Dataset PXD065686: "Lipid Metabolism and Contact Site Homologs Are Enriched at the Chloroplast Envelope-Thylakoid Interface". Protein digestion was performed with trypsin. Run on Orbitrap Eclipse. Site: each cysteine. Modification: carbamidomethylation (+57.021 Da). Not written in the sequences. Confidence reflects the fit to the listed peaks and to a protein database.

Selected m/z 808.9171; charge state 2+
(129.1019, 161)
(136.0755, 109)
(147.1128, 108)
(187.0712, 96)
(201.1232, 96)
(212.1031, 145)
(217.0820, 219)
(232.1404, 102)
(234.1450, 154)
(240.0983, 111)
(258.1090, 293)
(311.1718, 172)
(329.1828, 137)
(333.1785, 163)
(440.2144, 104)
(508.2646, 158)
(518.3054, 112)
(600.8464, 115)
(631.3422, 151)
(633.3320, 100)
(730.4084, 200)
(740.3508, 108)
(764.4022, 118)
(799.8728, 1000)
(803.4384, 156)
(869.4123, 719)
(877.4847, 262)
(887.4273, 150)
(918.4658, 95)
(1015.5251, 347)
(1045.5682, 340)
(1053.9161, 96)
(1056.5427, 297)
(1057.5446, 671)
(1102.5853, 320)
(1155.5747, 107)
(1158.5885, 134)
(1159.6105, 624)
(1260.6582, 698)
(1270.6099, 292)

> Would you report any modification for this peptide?
Negative.

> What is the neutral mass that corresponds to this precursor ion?
1615.820 Da = 2 × (m/z − 1.00728).

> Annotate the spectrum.
147.1128 y1 | 333.1785 y3 | 631.3422 y6 | 730.4084 y7 | 877.4847 y8 | 1045.5682 y10 | 1102.5853 y11 | 1159.6105 y12 | 1260.6582 y13 | 187.0712 b2 | 258.1090 b3 | 740.3508 b9 | 887.4273 b10 | 129.1019 y1-H2O | 240.0983 b3-H2O | 440.2144 b5-H2O | 869.4123 b10-H2O | 201.1232 internal-VT | 212.1031 internal-GGP | 329.1828 internal-GAVT

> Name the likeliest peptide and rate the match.
EGAVTGGPAFVQAVGEK (confident)

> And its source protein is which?
TPM domain-containing protein (KIW84_064017, A0A9D4WBK9, Pisum sativum), residues 180 to 196.

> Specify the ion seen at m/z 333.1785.
For m/z 333.1785, the assignment is y3: the last 3 residues (GEK), charge 1+.